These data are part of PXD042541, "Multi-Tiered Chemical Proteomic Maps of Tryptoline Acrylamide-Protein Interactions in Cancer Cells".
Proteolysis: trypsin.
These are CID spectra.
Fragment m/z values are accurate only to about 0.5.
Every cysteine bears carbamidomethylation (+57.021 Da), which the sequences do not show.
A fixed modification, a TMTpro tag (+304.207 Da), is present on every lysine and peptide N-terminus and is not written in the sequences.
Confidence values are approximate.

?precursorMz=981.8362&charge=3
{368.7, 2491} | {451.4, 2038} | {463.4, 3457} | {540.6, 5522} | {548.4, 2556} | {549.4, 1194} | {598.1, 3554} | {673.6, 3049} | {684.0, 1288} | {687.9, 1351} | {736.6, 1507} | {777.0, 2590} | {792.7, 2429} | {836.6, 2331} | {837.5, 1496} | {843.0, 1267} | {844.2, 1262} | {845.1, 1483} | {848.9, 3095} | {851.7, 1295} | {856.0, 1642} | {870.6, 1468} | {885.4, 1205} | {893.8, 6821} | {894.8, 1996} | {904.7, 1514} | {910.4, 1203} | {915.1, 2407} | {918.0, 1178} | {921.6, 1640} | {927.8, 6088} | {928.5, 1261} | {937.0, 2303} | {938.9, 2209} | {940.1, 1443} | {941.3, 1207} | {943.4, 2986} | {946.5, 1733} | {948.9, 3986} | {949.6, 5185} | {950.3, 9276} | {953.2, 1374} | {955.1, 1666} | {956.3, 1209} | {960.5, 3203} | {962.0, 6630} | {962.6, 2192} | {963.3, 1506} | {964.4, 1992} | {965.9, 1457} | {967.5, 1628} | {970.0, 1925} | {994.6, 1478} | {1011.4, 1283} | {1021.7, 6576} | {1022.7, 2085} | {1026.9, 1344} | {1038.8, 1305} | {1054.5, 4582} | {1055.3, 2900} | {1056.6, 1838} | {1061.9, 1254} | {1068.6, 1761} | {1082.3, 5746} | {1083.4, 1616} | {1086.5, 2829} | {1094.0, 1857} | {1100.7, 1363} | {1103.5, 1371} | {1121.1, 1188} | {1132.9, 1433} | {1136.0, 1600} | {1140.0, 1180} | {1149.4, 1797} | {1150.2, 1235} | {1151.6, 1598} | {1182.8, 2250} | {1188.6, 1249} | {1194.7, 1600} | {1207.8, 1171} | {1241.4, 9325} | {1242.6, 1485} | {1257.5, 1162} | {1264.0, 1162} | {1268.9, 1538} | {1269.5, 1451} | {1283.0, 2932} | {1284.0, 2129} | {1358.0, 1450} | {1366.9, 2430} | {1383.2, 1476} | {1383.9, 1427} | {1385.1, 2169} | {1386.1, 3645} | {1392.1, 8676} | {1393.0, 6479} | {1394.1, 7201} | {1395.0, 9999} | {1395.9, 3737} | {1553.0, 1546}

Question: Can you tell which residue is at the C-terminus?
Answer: Residue: arginine (R).

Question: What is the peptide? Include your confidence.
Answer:
- GTPLYGQPSWWGDDEVDEKR (prob. 99%)

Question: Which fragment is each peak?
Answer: 736.6 y3; 851.7 y4; 540.6 y6²⁺; 1194.7 y7; 598.1 y7²⁺; 1366.9 y9; 1553.0 y10; 777.0 y10²⁺; 962.0 y13²⁺; 1054.5 y15²⁺; 1241.4 y18²⁺; 463.4 b2; 673.6 b4; 836.6 b5; 893.8 b6; 1021.7 b7; 1392.1 b10; 1100.7 b8-H2O; 837.5 b5 13C; 894.8 b6 13C; 1022.7 b7 13C; 1393.0 b10 13C

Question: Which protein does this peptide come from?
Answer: Centrosomal protein of 170 kDa (CEP170, Q5SW79), residues 173 to 192.

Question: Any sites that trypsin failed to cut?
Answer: 1, after K19.

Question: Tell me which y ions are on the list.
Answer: y3, y4, y6, y7, y9, y10, y13, y15 and y18.

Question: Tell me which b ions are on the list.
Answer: b2, b4, b5, b6, b7 and b10.